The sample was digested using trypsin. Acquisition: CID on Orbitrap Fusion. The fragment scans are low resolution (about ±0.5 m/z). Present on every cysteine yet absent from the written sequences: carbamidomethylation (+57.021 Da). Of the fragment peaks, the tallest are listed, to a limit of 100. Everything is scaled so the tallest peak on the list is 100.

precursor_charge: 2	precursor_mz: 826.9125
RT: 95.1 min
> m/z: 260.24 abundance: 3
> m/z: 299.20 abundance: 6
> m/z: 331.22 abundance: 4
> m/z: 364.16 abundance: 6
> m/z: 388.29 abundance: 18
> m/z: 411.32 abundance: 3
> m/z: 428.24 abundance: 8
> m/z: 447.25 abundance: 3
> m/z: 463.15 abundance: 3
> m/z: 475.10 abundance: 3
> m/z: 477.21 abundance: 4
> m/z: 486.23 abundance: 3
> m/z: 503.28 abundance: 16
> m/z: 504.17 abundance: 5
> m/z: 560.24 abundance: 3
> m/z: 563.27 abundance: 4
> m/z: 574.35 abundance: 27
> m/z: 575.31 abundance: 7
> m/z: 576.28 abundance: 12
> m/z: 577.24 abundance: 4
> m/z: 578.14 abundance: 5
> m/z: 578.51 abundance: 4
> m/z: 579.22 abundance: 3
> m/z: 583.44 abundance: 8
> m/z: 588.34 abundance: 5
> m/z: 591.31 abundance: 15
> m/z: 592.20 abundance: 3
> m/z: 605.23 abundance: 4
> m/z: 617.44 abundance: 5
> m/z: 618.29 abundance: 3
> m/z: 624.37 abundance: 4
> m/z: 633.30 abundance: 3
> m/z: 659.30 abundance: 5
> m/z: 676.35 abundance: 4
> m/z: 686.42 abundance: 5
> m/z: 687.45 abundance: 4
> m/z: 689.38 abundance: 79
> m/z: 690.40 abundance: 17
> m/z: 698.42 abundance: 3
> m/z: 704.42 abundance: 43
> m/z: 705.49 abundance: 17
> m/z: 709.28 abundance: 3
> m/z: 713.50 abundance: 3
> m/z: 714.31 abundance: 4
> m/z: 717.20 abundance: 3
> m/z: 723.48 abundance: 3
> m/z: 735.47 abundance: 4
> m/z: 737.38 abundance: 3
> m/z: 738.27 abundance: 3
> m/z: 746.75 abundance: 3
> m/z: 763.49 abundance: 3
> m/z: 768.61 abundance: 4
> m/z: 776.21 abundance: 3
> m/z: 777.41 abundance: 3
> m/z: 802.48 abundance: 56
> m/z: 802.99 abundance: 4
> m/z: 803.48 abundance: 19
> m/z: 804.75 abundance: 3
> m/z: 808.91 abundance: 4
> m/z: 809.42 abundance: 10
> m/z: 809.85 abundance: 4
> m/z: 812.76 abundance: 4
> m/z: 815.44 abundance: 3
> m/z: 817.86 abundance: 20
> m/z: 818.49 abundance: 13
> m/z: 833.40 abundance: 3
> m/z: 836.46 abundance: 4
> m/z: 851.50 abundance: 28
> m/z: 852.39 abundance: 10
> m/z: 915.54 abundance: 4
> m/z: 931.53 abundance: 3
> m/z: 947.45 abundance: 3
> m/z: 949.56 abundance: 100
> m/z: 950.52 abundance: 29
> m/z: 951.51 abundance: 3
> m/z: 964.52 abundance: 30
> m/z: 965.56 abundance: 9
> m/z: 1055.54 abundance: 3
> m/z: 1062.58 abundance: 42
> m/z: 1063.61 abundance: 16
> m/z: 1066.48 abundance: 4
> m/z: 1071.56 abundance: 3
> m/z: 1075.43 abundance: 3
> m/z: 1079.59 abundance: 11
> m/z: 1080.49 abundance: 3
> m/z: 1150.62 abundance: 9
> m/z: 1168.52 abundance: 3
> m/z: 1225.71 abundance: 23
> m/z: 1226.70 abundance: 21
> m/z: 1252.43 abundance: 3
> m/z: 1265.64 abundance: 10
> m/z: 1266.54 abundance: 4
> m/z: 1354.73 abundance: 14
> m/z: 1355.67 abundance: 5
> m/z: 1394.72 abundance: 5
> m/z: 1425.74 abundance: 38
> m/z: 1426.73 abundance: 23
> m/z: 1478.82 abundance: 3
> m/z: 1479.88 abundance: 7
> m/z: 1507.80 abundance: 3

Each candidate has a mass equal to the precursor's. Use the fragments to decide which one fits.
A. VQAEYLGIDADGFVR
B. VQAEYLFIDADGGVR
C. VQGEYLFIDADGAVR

Answer B: VQAEYLFIDADGGVR. Per candidate, the matched b and y ions number 13 for A, 24 for B and 8 for C.

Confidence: confident
Marked peaks:
- 949.56: y9
- 689.38: y7
- 802.48: y8
- 704.42: b6
- 1062.58: y10
- 1425.74: y13
- 964.52: b8
- 950.52: y9+i
- 851.50: b7
- 574.35: y6 or b5-NH3
- 1225.71: y11
- 1426.73: y13+i
- 1226.70: y11+i
- 817.86: parent-H2O(2+)
- 388.29: y4
- 705.49: b6+i
- 690.40: y7+i
- 503.28: y5
- 1063.61: y10+i
- 591.31: b5
- 1354.73: y12
- 1079.59: b9
- 852.39: b7+i
- 1265.64: b11
- 1150.62: b10
- 965.56: b8+i
- 428.24: b4
- 299.20: b3
- 1355.67: y12+i
- 504.17: y5+i
- 686.42: b6-H2O
- 1266.54: b11+i
- 563.27: a5
- 331.22: y3
- 676.35: a6
- 833.40: b7-H2O
- 1080.49: b9+i
- 592.20: b5+i
- 1478.82: b14
- 411.32: b4-NH3
- 947.45: b8-NH3
- 931.53: y9-H2O